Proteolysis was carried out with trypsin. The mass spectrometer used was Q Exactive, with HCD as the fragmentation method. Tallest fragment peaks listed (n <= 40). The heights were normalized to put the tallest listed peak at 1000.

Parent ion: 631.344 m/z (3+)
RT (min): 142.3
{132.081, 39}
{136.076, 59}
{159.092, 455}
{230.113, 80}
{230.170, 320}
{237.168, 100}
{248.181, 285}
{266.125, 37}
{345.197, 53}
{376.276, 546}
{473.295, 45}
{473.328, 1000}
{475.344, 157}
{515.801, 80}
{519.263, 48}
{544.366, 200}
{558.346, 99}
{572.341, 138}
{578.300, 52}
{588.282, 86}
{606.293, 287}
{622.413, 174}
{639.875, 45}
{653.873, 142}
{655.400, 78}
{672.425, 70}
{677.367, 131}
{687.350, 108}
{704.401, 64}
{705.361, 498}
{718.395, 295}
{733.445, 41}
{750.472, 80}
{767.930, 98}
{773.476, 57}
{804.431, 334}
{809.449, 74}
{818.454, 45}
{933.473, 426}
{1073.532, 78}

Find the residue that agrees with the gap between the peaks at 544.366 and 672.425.
The difference is 128.059, which corresponds to glutamine (Q), residue mass 128.059.

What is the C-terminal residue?
Lysine (K).

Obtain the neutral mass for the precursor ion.
Neutral mass: 1891.010 Da; formula: (m/z − 1.00728) × 3.

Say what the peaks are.
| m/z | ion |
|---|---|
| 159.092 | imm(W) |
| 230.113 | int(TQ) |
| 230.170 | cleaved tag |
| 237.168 | y2++ |
| 345.197 | b1 |
| 376.276 | y1 |
| 473.328 | y2 |
| 519.263 | b3 |
| 544.366 | y3 |
| 578.300 | a4 |
| 588.282 | b4-H2O |
| 606.293 | b4 |
| 655.400 | y4-NH3 |
| 672.425 | y4 |
| 677.367 | a5 |
| 687.350 | b5-H2O |
| 705.361 | b5 |
| 773.476 | y5 |
| 804.431 | b6 |
| 933.473 | b7 |

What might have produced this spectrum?
(tmt)-DSSSVVEWTQAPK(tmt) - very high, 99%

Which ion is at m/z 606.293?
mz=606.293; ion=b4; description=the first 4 residues (DSSS), charge 1+

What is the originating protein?
TBC1 domain family member 15 (TBC1D15, Q8TC07), residues 69 to 81.